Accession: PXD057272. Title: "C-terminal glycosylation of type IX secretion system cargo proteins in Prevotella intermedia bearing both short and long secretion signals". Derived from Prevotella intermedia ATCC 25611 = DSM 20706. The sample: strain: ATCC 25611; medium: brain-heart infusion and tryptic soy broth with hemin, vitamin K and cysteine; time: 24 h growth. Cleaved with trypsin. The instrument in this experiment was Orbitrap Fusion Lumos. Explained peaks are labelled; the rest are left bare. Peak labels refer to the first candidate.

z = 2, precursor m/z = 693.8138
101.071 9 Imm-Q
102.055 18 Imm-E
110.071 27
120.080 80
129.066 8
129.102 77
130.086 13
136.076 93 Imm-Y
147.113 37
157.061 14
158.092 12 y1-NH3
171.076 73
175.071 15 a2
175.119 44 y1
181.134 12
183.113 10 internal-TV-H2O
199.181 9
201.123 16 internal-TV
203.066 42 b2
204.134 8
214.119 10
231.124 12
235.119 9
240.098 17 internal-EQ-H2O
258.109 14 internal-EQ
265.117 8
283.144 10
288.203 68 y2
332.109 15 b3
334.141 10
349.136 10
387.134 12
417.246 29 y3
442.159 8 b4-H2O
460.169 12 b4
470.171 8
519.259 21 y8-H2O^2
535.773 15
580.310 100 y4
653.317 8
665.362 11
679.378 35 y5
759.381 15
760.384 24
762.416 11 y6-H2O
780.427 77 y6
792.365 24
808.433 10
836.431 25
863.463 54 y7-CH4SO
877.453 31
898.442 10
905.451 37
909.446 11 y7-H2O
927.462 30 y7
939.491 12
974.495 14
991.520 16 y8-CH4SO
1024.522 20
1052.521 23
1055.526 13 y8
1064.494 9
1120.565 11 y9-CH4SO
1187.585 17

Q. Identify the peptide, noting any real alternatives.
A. SDEQM(ox)TVYEIR (firm)

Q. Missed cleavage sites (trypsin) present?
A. Zero missed sites.